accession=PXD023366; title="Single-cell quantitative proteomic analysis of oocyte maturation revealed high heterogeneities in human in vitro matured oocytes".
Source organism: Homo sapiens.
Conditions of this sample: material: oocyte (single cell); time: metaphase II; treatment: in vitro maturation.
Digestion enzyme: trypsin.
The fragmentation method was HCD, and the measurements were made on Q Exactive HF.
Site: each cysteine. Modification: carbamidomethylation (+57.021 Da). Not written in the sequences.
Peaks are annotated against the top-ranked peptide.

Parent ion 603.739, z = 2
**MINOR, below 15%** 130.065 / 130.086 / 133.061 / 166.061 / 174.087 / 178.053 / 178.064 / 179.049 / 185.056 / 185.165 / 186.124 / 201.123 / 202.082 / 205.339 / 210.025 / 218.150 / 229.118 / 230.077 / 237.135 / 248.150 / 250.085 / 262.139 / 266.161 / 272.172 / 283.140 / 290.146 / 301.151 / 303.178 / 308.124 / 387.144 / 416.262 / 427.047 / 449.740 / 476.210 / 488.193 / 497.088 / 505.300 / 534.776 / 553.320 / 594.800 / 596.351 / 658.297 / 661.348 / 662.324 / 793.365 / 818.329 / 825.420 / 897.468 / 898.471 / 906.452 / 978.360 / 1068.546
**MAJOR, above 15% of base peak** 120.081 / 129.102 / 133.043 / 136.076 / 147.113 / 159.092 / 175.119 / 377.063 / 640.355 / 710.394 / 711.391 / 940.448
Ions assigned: 133.043: imm(C(cam)); 179.049: y1; 201.123: a2; 229.118: b2; 250.085: y2; 387.144: y3; 488.193: y4; 658.297: y6; 818.329: y7; 978.360: y8
Sequences that fit:
1. LDCCGLTHAC, 0.90
PTMs: only the fixed ones | Monoisotopic mass: 1205.4627 Da | Bonds covered: 7 of 9 | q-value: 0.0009